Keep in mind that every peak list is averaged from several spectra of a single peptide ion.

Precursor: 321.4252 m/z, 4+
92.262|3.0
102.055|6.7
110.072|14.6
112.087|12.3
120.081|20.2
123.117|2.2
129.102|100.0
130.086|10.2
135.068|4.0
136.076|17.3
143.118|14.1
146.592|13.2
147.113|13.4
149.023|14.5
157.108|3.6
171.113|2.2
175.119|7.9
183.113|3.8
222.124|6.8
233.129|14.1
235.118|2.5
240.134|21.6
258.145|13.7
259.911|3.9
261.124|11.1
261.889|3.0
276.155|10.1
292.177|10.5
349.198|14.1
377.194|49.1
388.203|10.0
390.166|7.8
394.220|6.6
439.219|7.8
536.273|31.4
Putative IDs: {"RYGIEKPYEK": 0.99}
Modifications: none
Matched intensity: 66%
Order not fixed by the main ion series: R1-G3, I4-E5
Peaks accounted for:
92.262|3.0 (n/a)
102.055|6.7 (Imm-E)
110.072|14.6 (n/a)
112.087|12.3 (Imm-R-NH3)
120.081|20.2 (n/a)
123.117|2.2 (n/a)
129.102|100.0 (y1-H2O)
130.086|10.2 (y1-NH3)
135.068|4.0 (n/a)
136.076|17.3 (Imm-Y)
143.118|14.1 (n/a)
146.592|13.2 (n/a)
147.113|13.4 (y1)
149.023|14.5 (n/a)
157.108|3.6 (n/a)
171.113|2.2 (n/a)
175.119|7.9 (n/a)
183.113|3.8 (n/a)
222.124|6.8 (y5³⁺)
233.129|14.1 (n/a)
235.118|2.5 (n/a)
240.134|21.6 (n/a)
258.145|13.7 (y2-H2O)
259.911|3.9 (n/a)
261.124|11.1 (n/a)
261.889|3.0 (n/a)
276.155|10.1 (y2)
292.177|10.5 (a2)
349.198|14.1 (a3)
377.194|49.1 (b3)
388.203|10.0 (y6-H2O²⁺)
390.166|7.8 (internal PYE)
394.220|6.6 (n/a)
439.219|7.8 (y3)
536.273|31.4 (y4)

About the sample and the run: Species: Escherichia coli. Dissociation method: HCD.